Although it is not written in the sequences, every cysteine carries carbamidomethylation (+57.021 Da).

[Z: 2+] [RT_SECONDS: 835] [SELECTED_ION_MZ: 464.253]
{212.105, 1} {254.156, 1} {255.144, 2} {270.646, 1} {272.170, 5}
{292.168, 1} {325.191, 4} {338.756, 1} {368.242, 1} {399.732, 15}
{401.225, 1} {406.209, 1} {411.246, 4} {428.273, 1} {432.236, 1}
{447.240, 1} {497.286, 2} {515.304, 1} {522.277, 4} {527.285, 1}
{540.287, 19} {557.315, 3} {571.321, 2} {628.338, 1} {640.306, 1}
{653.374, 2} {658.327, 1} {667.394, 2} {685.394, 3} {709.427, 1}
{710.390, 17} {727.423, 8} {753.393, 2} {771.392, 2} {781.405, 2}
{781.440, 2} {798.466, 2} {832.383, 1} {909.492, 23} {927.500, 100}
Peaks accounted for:
255.144: y2-NH3
270.646: y4-NH3²⁺
272.170: y2
399.732: y7²⁺
411.246: y3-NH3
428.273: y3
540.287: y4-NH3
557.315: y4
653.374: y5-NH3
710.390: y6-NH3
727.423: y6
753.393: b7
781.440: y7-NH3
798.466: y7
927.500: precursor
Candidate peptides:
* EAGIERPR [confident]
Elemental formula: C38H66N14O13 | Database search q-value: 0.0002 | Protein: Acetyl-CoA acetyltransferase (CCNA_01499, A0A0H3C9J3) | Species: Caulobacter vibrioides | Measured neutral mass: 926.491 Da | Order taken from the database: G3-I4

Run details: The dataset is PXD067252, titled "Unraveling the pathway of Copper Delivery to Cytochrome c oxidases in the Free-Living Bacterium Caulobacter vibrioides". Species sampled: Caulobacter vibrioides NA1000. Recorded for this sample: strain: NA1000; material: whole cells. Proteins were digested with trypsin. Instrument of acquisition: timsTOF Pro.